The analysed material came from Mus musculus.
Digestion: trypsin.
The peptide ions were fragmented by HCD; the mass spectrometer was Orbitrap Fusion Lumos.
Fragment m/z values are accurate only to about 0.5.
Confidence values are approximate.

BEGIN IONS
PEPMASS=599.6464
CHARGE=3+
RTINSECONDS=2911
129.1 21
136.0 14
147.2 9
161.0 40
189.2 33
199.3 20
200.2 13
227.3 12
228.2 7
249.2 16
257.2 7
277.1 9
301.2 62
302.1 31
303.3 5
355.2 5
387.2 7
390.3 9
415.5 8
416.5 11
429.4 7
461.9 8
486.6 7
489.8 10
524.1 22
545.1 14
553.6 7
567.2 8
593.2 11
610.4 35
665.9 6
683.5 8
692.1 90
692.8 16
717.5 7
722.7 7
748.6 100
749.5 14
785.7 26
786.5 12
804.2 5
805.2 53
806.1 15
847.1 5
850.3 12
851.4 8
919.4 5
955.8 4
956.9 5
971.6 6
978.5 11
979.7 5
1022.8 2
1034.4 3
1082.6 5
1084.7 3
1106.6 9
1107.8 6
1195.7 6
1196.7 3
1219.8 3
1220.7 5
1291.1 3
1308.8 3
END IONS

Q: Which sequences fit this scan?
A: GMILYLQKEEYQPGK (secure)

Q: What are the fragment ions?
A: 748.6: y12 2+ | 692.1: y11 2+ | 301.2: y3 | 805.2: y13 2+ | 161.0: a2 | 610.4: y10 2+ | 189.2: b2 | 129.1: y1-H2O | 136.0: immonium Y | 850.3: y7 | 978.5: y8 | 489.8: y8 2+ | 1106.6: y9 | 147.2: y1 | 851.4: y7 13C | 553.6: y9 2+ | 387.2: a4 | 1107.8: y9 13C

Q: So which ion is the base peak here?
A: What appears at m/z 748.6 is y12 2+, namely the last 12 residues (LYLQKEEYQPGK), charge 2+.

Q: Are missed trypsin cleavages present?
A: Cleavage was missed after K8, for a total of 1.

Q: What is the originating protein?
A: PH and SEC7 domain-containing protein 1 (Psd, Q5DTT2), residues 792 to 806.